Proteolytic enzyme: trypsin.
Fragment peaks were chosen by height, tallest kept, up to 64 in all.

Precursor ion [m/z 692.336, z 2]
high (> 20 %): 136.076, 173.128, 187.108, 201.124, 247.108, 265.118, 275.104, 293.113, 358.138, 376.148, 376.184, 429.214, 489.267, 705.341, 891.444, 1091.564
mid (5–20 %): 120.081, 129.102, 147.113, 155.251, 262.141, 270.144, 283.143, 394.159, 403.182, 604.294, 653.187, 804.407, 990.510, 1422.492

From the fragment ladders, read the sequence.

In neutral form, the 2+ precursor at m/z 692.336 has a mass of 1382.657 Da.

The y series goes from the C-terminus, and its starting value is water plus a proton (19.018):
y1 147.113: +128.095 = K
y2 262.141: +115.028 = D
y3 376.184: +114.043 = N
y4 489.267: +113.083 = L/I
y5 604.294: +115.027 = D
y6 705.341: +101.047 = T
y7 804.407: +99.066 = V
y8 891.444: +87.037 = S
y9 990.510: +99.066 = V
y10 1091.564: +101.054 = T
MH+ minus the last y ion: 292.10 = tentatively E + Y, order unknown

b-ion ladder, read starting at the N-terminus, from a single proton (1.007):
b2 293.113: +292.106 = tentatively E + Y, order unknown
b3 394.159: +101.046 = T

Combined: [292.106 Da]TVSVTDLNDK. These steps give only the mass of each gap. L = Leu or Ile.

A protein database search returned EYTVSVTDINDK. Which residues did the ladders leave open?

EY accounts for the 292.106 gap (calc. 292.106).
The whole peptide comes to 1382.657 Da, against 1382.657 measured.

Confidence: firm
Marked peaks:
129.102  y_1-H2O
136.076  imm Y
147.113  y_1
173.128  internal TV-CO
187.108  internal VS
201.124  internal TV
262.141  y_2
265.118  a_2
275.104  b_2-H2O
293.113  b_2
376.148  b_3-H2O
376.184  y_3
394.159  b_3
403.182  internal SVTD
489.267  y_4
604.294  y_5
705.341  y_6
804.407  y_7
891.444  y_8
990.510  y_9
1091.564  y_10